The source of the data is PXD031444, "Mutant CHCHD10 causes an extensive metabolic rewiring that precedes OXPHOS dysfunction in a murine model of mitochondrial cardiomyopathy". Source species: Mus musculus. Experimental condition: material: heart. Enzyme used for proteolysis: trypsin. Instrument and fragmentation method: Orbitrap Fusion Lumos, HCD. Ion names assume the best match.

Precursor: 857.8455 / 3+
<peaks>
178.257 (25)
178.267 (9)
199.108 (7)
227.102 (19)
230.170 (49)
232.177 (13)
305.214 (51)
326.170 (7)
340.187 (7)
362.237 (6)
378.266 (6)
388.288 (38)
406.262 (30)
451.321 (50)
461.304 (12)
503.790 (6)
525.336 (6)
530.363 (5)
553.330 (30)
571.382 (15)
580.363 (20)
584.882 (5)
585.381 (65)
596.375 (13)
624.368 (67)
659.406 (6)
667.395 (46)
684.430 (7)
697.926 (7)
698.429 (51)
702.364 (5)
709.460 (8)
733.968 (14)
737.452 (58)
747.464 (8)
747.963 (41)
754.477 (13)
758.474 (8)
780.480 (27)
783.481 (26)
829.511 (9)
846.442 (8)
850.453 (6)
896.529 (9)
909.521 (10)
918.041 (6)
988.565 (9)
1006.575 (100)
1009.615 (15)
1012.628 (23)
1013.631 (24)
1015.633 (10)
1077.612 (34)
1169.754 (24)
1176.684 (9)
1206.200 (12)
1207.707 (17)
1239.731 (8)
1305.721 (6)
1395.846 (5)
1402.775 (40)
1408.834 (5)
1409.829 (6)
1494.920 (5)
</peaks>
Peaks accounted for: 451.32 y1, 580.36 y2, 667.40 y3, 780.48 y4, 909.52 y5, 1006.58 y6, 503.79 y6²⁺, 1077.61 y7, 1176.68 y8, 1305.72 y9, 1402.78 y10, 918.04 y11²⁺, 406.26 b1, 553.33 b2, 624.37 b3, 737.45 b4, 1169.75 b5, 585.38 b5²⁺, 1395.85 b7, 698.43 b7²⁺, 1494.92 b8, 747.96 b8²⁺, 783.48 b9²⁺, 896.53 b11²⁺, 988.57 y6-H2O, 378.27 a1, 525.34 a2, 596.38 a3, 709.46 a4, 199.11 int(PE-CO), 227.10 int(PE), 326.17 int(PEV), 340.19 int(PEL), 530.36 int(K(tmtpro)P), 659.41 int(K(tmtpro)PE), 758.47 int(K(tmtpro)PEV), 305.21 cleaved tag
First choice: (tmtpro)-TFAIK(tmtpro)PEVAPELSEK(tmtpro)
How sure: 0.99
PTMs: a TMTpro tag on the N-terminus, a TMTpro tag on K5 and a TMTpro tag on K15
Backbone bonds with an ion: 14 of 14
Source protein: F-box only protein 40 (Fbxo40, P62932)
Location: 544-558
Precursor neutral mass: 2570.515 Da